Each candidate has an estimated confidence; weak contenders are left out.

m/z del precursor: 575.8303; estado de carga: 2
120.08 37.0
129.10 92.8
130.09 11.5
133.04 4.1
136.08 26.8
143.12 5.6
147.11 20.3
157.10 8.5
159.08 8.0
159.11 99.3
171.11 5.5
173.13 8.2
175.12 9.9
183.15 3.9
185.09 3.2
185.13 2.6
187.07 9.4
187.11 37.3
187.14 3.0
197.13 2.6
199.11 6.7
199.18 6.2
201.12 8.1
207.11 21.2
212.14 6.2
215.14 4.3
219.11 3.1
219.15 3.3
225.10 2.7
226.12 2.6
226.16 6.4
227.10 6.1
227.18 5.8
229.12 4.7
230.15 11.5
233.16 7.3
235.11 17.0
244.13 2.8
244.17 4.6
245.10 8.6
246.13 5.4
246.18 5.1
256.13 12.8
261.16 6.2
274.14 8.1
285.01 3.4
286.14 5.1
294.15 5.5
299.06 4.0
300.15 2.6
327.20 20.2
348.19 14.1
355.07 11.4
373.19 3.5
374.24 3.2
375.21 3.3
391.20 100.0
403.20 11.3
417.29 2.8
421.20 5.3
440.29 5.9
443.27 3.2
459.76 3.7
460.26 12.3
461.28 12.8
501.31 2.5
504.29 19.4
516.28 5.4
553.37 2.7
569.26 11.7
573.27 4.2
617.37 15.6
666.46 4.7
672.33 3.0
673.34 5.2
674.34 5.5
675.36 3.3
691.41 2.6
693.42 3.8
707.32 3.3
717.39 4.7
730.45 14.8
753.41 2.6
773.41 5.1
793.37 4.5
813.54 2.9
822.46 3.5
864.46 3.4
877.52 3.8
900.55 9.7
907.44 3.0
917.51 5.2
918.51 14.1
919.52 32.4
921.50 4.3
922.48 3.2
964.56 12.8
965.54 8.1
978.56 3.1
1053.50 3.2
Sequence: SVSFIIIPM(ox)K 99%
Cleavages seen: 8 of 9
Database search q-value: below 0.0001
From protein: Complement C3 (LOC127354389, A0A8C4HN87)
Residues: 879-888
Neutral mass: 1149.646 Da
Labelled peaks:
120.08 F immonium
129.10 y1-H2O
130.09 y1-NH3
147.11 y1
159.11 a2
187.11 b2
199.18 int. II-CO
207.11 int. SF-CO
227.18 int. II
230.15 y2-CH4SO
233.16 int. FI-CO
235.11 int. SF
245.10 int. PM(ox)
256.13 b3-H2O
261.16 int. FI
294.15 y2
327.20 y3-CH4SO
348.19 int. SFI
373.19 y3-H2O
374.24 int. FII
391.20 y3
403.20 b4-H2O
421.20 b4
440.29 y4-CH4SO
461.28 int. SFII
504.29 y4
516.28 b5-H2O
553.37 y5-CH4SO
617.37 y5
666.46 y6-CH4SO
730.45 y6
877.52 y7
900.55 y8-CH4SO
964.56 y8

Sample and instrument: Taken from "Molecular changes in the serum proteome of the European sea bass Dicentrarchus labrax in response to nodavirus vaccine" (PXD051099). Source species: Dicentrarchus labrax. Enzyme used for proteolysis: trypsin. Spectra from Orbitrap Exploris 480.